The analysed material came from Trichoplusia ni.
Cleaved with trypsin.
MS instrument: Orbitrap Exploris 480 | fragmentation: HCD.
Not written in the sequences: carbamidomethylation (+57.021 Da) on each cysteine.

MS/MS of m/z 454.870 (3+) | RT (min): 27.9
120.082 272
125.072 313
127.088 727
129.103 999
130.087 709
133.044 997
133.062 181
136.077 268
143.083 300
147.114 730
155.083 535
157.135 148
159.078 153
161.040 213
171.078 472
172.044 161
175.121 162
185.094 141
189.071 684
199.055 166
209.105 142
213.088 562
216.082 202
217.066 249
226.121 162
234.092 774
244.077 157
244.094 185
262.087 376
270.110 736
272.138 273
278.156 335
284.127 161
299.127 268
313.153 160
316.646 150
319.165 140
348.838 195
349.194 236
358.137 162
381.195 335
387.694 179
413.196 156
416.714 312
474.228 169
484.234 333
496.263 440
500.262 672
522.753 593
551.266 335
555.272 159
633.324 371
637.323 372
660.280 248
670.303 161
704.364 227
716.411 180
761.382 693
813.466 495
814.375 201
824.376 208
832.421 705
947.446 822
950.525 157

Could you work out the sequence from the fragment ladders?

Precursor m/z 454.870 at 3+ works out to 1361.588 Da neutral mass.

Start at 19.018 (water plus a proton) and follow the y series from the C-terminus:
y1 147.114: +128.096 = K
y2 278.156: +131.042 = M
y3 349.194: +71.038 = A
y4 496.263: +147.069 = F
y5 633.324: +137.061 = H
y6 704.364: +71.040 = A
y7 761.382: +57.018 = G
y8 832.421: +71.039 = A
y9 947.446: +115.025 = D
Between the last y ion and the whole peptide (MH+): 415.15 = a gap, not read here

Together the steps give {415.15}DAGAHFAMK, with each open stretch written as its mass.

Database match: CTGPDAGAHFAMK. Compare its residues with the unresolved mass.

415.15 Da is C(+57.02)TGP, whose residues add up to 415.153.
Its calculated mass is 1361.586 Da, and the precursor gives 1361.588.

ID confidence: 99%
Fragment annotation: 120.082 (imm(F)), 127.088 (GP-CO internal), 129.103 (y1-H2O+), 130.087 (y1-NH3+), 133.044 (a1+), 147.114 (y1+), 155.083 (GP internal), 159.078 (TG internal), 185.094 (PD-CO internal), 209.105 (AH internal), 213.088 (PD internal), 234.092 (a2+), 244.077 (b2-H2O+), 244.094 (DAG internal), 262.087 (b2+), 270.110 (GPD internal), 278.156 (y2+), 284.127 (PDA internal), 348.838 (y10+++), 349.194 (y3+), 381.195 (y7++), 413.196 (GAHF internal), 416.714 (y8++), 474.228 (y9++), 496.263 (y4+), 522.753 (y10++), 551.266 (y11++), 633.324 (y5+), 704.364 (y6+), 761.382 (y7+), 832.421 (y8+), 947.446 (y9+)